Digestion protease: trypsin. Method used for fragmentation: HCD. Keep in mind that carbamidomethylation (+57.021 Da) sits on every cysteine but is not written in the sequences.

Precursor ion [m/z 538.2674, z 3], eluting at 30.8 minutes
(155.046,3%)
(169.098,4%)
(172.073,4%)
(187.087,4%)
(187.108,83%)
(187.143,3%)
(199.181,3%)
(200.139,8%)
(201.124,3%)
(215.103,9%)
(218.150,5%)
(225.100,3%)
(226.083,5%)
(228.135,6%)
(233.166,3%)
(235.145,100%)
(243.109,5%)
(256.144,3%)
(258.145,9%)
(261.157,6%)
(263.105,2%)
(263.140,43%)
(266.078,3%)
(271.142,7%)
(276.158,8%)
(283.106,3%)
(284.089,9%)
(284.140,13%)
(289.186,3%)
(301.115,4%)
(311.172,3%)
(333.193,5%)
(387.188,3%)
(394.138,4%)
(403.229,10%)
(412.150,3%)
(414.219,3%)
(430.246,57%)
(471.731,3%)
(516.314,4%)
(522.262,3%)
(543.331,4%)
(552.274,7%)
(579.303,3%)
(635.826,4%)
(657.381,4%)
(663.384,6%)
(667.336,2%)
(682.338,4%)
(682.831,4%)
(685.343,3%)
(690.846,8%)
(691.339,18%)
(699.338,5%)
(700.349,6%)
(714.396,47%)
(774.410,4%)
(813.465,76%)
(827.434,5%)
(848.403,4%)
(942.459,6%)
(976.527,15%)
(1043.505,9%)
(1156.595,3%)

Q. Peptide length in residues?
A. The peptide is 13 residues long.

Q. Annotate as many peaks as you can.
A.
| m/z | ion |
|---|---|
| 276.158 | y2 +EK |
| 552.274 | y4 +FE |
| 699.338 | y5 +F |
| 827.434 | y6 +K |
| 414.219 | y6++ |
| 942.459 | y7 +D |
| 471.731 | y7++ |
| 1043.505 | y8 +T |
| 522.262 | y8++ |
| 1156.595 | y9 +L |
| 635.826 | y10++ +N |
| 215.103 | b2 +DV |
| 258.145 | y2-H2O |
| 387.188 | y3-H2O |
| 690.846 | y11-H2O++ |
| 691.339 | y11-NH3++ |
| 187.108 | a2 |

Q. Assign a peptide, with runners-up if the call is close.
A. DVQNLTDKFFEEK 99%

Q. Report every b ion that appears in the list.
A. b2.

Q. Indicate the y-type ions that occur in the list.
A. y2, y4, y5, y6, y7, y8, y9 and y10.

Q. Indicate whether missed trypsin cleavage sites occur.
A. 1 altogether: after K8.

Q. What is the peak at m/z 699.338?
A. The peak at m/z 699.338 is y5: the last 5 residues (FFEEK), charge 1+.